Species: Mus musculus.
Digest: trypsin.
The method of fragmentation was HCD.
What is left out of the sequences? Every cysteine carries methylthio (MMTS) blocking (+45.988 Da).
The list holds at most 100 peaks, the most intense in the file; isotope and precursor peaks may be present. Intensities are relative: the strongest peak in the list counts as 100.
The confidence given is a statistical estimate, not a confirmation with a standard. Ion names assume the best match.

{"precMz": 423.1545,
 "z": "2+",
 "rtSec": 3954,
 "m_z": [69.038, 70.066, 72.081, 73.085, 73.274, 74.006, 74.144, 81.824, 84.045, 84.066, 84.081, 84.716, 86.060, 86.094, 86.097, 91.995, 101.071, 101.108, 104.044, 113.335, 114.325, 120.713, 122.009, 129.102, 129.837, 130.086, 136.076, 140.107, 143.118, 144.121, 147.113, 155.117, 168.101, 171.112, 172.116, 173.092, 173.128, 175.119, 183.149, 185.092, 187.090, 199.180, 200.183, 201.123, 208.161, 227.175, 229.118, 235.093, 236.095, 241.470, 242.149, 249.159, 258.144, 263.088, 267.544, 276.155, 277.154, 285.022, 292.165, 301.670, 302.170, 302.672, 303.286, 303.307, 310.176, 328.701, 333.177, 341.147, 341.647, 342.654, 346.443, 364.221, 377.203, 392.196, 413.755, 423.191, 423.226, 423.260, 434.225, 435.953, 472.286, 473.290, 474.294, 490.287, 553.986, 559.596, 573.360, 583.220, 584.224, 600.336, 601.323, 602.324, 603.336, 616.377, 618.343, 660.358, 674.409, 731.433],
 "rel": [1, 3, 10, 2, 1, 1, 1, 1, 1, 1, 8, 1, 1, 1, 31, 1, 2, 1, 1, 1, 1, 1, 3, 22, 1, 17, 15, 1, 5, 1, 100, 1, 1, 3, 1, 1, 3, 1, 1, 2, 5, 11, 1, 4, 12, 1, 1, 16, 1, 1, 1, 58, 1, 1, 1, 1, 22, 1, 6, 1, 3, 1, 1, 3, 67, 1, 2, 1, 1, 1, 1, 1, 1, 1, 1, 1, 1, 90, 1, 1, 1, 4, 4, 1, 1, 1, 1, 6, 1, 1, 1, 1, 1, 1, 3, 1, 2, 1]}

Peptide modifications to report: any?
Modifications to report: none.

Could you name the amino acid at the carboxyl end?
K (lysine).

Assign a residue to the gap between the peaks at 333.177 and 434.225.
The residue mass of threonine (T) is 101.048, which matches the gap of 101.048.

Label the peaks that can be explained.
147.113 -> y1 +K | 276.155 -> y2 +E | 333.177 -> y3 +G | 434.225 -> y4 +T | 583.220 -> y5 +C | 263.088 -> b2 +CL | 129.102 -> y1-H2O | 130.086 -> y1-NH3 | 258.144 -> y2-H2O | 122.009 -> a1 | 235.093 -> a2 | 84.045 -> imm E-H2O | 84.081 -> imm K-NH3 | 86.097 -> imm L/I | 101.108 -> imm K | 236.095 -> a2 isotope | 584.224 -> y5 isotope

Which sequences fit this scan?
CLCTGEK
Match confidence: secure, 98%
Alternative assignments: none close

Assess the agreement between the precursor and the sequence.
The theoretical m/z is 423.1548, which gives an error of -0.8 ppm.

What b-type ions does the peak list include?
b2.

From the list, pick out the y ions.
y1, y2, y3, y4 and y5.